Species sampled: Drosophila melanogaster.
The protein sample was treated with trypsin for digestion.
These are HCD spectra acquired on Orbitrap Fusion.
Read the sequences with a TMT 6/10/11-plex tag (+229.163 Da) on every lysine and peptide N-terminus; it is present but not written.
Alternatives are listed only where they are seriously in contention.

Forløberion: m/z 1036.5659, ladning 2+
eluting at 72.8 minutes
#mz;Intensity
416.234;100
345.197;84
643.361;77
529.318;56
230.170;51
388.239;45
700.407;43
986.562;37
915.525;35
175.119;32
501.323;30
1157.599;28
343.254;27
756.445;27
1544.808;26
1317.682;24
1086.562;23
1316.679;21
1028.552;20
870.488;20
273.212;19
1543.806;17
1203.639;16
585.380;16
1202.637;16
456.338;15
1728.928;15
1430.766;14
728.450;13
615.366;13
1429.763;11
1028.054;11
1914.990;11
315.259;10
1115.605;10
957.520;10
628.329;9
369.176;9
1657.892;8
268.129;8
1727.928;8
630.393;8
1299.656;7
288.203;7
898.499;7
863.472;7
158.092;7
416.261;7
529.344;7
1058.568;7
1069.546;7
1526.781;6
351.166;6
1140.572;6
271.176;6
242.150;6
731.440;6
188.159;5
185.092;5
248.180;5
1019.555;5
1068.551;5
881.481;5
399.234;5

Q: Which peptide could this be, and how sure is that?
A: DAINLNSEAPSTTLQIR, 0.99

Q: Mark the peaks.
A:
ion	m/z
y1	175.119
y2	288.203
y3	416.261
y4	529.344
y5	630.393
y6	731.440
y8	915.525
y9	986.562
y10	1115.605
y11	1202.637
y12	1316.679
y13	1429.763
y16	1727.928
b1	345.197
b2	416.234
b3	529.318
b4	643.361
b5	756.445
b6	870.488
b7	957.520
b8	1086.562
b9	1157.599
y1-NH3	158.092
y2-NH3	271.176
y3-NH3	399.234
y8-NH3	898.499
y12-NH3	1299.656
b8-H2O	1068.551
b9-NH3	1140.572
a2	388.239
a3	501.323
a4	615.366
a5	728.450
a8	1058.568
precursor-NH3^2	1028.054
int PS	185.092
int LQ	242.150
int PSTTLQ	628.329
intact tag	230.170
precursor-NH3^2 iso1	1028.552
b8-H2O iso1	1069.546
y11 iso1	1203.639
y12 iso1	1317.682
y13 iso1	1430.766
y16 iso1	1728.928